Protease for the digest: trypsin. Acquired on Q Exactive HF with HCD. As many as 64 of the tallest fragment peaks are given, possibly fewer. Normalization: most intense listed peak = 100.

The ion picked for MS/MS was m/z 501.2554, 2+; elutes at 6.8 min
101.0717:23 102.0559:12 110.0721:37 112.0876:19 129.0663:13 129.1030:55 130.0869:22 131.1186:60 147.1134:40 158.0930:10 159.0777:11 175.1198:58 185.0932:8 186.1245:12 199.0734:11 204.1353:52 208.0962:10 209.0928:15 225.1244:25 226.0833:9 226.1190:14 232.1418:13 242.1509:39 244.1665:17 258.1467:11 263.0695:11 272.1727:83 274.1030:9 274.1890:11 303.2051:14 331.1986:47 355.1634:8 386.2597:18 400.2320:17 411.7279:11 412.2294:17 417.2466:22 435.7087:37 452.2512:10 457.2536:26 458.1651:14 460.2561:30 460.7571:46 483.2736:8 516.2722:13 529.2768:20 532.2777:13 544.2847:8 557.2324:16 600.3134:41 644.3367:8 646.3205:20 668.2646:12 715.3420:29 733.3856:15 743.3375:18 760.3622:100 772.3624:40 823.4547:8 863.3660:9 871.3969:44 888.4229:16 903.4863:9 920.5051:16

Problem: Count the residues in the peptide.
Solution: It has 9 residues.

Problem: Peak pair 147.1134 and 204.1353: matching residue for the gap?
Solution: For a gap of 57.0219, the match is glycine (G), with residue mass 57.0215.

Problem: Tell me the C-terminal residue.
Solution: K = lysine.

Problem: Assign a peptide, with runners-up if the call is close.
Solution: IQNNDNVGK, almost certain

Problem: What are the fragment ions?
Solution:
| m/z | ion |
|---|---|
| 101.0717 | Q immonium |
| 129.1030 | y1-H2O |
| 130.0869 | y1-NH3 |
| 147.1134 | y1 |
| 186.1245 | y2-H2O |
| 204.1353 | y2 |
| 225.1244 | b2-NH3 |
| 242.1509 | b2 |
| 303.2051 | y3 |
| 417.2466 | y4 |
| 435.7087 | y8-H2O^2 |
| 458.1651 | NNDN internal |
| 532.2777 | y5 |
| 646.3205 | y6 |
| 743.3375 | y7-NH3 |
| 760.3622 | y7 |
| 871.3969 | y8-NH3 |
| 888.4229 | y8 |

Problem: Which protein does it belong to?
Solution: Serine/arginine-rich splicing factor 4 (SRSF4, Q08170), residues 277 to 285.

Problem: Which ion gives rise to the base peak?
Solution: What appears at m/z 760.3622 is y7, namely the last 7 residues (NNDNVGK), charge 1+.

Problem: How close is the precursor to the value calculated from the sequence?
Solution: The calculated m/z comes out at 501.2542, for an error of +2.5 ppm.